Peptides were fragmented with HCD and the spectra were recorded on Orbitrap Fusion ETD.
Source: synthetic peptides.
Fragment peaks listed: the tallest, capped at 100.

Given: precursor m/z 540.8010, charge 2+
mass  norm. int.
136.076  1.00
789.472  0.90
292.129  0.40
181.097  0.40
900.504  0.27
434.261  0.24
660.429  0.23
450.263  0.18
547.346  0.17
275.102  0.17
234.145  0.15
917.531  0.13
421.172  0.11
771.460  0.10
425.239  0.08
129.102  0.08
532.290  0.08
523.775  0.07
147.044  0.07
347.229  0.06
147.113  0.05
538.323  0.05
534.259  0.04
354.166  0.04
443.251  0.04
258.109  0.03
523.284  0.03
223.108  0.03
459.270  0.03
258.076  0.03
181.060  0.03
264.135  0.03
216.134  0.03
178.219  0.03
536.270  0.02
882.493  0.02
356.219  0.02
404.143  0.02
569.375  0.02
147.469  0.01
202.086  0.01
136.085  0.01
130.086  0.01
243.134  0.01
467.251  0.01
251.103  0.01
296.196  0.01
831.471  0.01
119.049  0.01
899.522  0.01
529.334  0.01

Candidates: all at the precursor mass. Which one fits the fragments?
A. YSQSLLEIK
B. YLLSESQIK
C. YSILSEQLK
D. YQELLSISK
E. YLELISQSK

YQELLSISK, choice D.

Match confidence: 0.99
Ion assignments:
129.102,y(1)-H2O
130.086,y(1)-NH3
136.076,imm Y
147.113,y(1)
216.134,y(2)-H2O
234.145,y(2)
243.134,internal-EL
258.109,internal-QE
264.135,a(2)
275.102,b(2)-NH3
292.129,b(2)
347.229,y(3)
356.219,internal-ELL
404.143,b(3)-NH3
421.172,b(3)
434.261,y(4)
443.251,internal-ELLS
450.263,y(8)-H2O²⁺
459.270,y(8)²⁺
529.334,y(5)-H2O
532.290,parent-NH3²⁺
534.259,b(4)
547.346,y(5)
660.429,y(6)
771.460,y(7)-H2O
789.472,y(7)
899.522,y(8)-H2O
900.504,y(8)-NH3
917.531,y(8)